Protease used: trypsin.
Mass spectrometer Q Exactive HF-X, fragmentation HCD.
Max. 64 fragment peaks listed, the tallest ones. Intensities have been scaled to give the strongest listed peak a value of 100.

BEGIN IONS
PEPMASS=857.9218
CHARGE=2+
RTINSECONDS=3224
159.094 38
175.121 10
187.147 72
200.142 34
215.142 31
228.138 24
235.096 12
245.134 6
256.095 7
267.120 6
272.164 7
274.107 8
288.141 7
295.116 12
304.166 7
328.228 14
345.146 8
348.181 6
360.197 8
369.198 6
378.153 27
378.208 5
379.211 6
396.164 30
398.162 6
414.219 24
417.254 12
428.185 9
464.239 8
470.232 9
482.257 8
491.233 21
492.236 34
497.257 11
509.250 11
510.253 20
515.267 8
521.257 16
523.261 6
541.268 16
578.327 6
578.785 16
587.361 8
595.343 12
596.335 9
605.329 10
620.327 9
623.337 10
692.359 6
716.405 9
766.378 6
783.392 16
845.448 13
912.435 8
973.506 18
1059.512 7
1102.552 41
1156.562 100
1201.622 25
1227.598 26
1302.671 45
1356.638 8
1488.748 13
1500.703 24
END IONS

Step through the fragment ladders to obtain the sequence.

With a charge of 2+, the precursor at m/z 857.9218 amounts to 1713.829 Da as a neutral molecule.

y ladder, starting at 19.018 for water plus a proton, read from the C-terminus:
y1 175.121: +156.103 = R
y(n) 521.257: +346.136 = a gap, left open
y(n) 620.327: +99.070 = V
y(n) 783.392: +163.065 = Y
y(n) 912.435: +129.043 = E
y(n) 1059.512: +147.077 = F
y(n) 1156.562: +97.050 = P
y(n) 1227.598: +71.036 = A
y(n) 1356.638: +129.040 = E
y(n) 1500.703: +144.065 = possibly G + S
From the last y ion to the intact peptide (MH+): 214.13 = possibly L/I + T

b-ion series, N-terminus onward, starting at 1.007 (a proton):
b2 215.142: +214.135 = possibly L/I + T
b3 272.164: +57.022 = G

The complement of y 1356.638 lies 87.04 from b 272.164: S

Result: (214.135 Da)GSEAPFEYV(346.136 Da)R, incomplete where a mass is shown.

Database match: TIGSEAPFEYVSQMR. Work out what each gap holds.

The gap of 214.135 is TI, calculated 214.132.
The gap of 346.136 is SQM, calculated 346.131.
Peptide mass: 1713.803 Da (calculated).

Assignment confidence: confident
Fragment ions: [(175.121, "y1"), (187.147, "a2"), (215.142, "b2"), (256.095, "int(GSE-H2O)"), (272.164, "b3"), (274.107, "int(GSE)"), (345.146, "int(GSEA)"), (470.232, "b5-H2O"), (521.257, "y4"), (541.268, "b6-H2O"), (578.785, "y9^2"), (620.327, "y5"), (783.392, "y6"), (912.435, "y7"), (1059.512, "y8"), (1156.562, "y9"), (1227.598, "y10"), (1356.638, "y11"), (1500.703, "y13")]
Probably mixed in: NLWTVEQEEAVIER/2 at m/z 858.45, with b2 228.138, y2 304.166, b3 414.219, y3 417.254, b4 515.267, y5 587.361, y6 716.405, y7 845.448, y8 973.506, y9 1102.552, y10 1201.622, y11 1302.671, y12 1488.748